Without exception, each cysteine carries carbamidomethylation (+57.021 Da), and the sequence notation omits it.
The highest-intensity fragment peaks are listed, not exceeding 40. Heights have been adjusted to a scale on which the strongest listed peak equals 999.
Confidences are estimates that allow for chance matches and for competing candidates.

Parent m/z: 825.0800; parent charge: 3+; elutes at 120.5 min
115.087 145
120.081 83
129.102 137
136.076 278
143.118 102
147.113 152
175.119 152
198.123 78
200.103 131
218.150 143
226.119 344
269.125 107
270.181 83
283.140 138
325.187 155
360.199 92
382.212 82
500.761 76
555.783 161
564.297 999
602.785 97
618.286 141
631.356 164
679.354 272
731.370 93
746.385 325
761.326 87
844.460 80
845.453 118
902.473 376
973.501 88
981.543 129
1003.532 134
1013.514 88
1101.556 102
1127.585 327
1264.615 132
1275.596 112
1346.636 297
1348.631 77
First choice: VGIYSPHTAYDAAPQGVN[Deamidated]NWLAK
Confidence: 85%
Other contenders: none
Elemental formula: C113H165N29O34
Mass error: +4.4 ppm
Cleavages seen: 10 of 22
Protein's organism: Homo sapiens
Neutral mass: 2472.218 Da
Peaks accounted for: 564.297 y10++ | 902.473 y8 | 226.119 internal-PQ | 1127.585 y10 | 746.385 y6 | 1346.636 b13 | 136.076 immonium Y | 631.356 y5 | 555.783 y10-NH3++ | 147.113 y1 | 218.150 y2 | 283.140 internal-PQG | 129.102 a2 | 845.453 y7 | 1275.596 b12 | 602.785 b11++ | 1013.514 y9-NH3 | 270.181 b3 | 382.212 internal-PQGV | 198.123 internal-PQ-CO

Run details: Biological source: Homo sapiens. Conditions of this sample: material: prostate tissue, formalin-fixed paraffin-embedded; method: Super-SILAC spike-in standard, SAX fractionation, Q Exactive; extract: whole cell protein extract, FASP digest. Peptides were produced with trypsin as the protease. Peptides were fragmented with HCD.